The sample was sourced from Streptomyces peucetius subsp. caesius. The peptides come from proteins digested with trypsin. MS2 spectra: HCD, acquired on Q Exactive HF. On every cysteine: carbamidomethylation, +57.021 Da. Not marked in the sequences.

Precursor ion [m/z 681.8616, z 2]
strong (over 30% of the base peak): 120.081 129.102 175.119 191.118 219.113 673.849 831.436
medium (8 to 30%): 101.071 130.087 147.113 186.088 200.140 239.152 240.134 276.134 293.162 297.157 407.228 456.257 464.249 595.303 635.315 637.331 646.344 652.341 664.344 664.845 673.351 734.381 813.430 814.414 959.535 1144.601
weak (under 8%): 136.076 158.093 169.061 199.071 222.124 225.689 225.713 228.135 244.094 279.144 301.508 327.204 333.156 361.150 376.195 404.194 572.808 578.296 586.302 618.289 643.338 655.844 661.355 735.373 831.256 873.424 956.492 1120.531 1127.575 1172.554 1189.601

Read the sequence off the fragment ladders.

The uncharged mass of the precursor at m/z 681.8616 (2+) is 1361.709 Da.

y series | from C-terminus | start H2O + H+ (19.018):
y1 147.113: +128.095 = K
y3 407.228: +260.115 = a gap consistent with L/I + M(+15.99), or P + Y
y4 464.249: +57.021 = G
y5 578.296: +114.047 = N
y6 635.315: +57.019 = G
y7 734.381: +99.066 = V
y8 831.436: +97.055 = P
y9 959.535: +128.099 = K
y11 1144.601: +185.066 = a gap consistent with A + N, or G + Q
MH+ - last y ion: 218.11 = a gap consistent with A + F

b series read N-terminus first; origin at a proton (1.007):
b2 219.113: +218.106 = a gap consistent with A + F
b3 276.134: +57.021 = G
b4 404.194: +128.060 = Q
b(n) 956.492: +552.298 = a gap (residues unknown)
What remains between the final b ion and the whole peptide (MH+, less water)? 388.21 = a gap (residues unknown)

Together the steps give [218.106 Da]GQKPVGNG[260.115 Da]K, with each open stretch written as its mass.

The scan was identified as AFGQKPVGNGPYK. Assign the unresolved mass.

218.106 Da is AF, whose residues add up to 218.106.
260.115 Da is PY, whose residues add up to 260.116.
Total: 1361.709 Da calculated, 1361.709 Da from the precursor.

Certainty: near certain, 99%
What each peak is: 101.071 (immonium Q), 120.081 (immonium F), 129.102 (y1-18), 130.087 (y1-17), 136.076 (immonium Y), 147.113 (y1), 158.093 (int(GQ-28)), 186.088 (int(GQ)), 191.118 (a2), 219.113 (b2), 276.134 (b3), 333.156 (int(FGQ)), 404.194 (b4), 407.228 (y3), 464.249 (y4), 572.808 (y11^2), 578.296 (y5), 618.289 (y6-17), 635.315 (y6), 646.344 (y12^2), 673.351 (prec-17^2), 673.849 (prec-17^2 isotope), 734.381 (y7), 814.414 (y8-17), 831.436 (y8), 956.492 (b10), 959.535 (y9), 1127.575 (y11-17), 1144.601 (y11)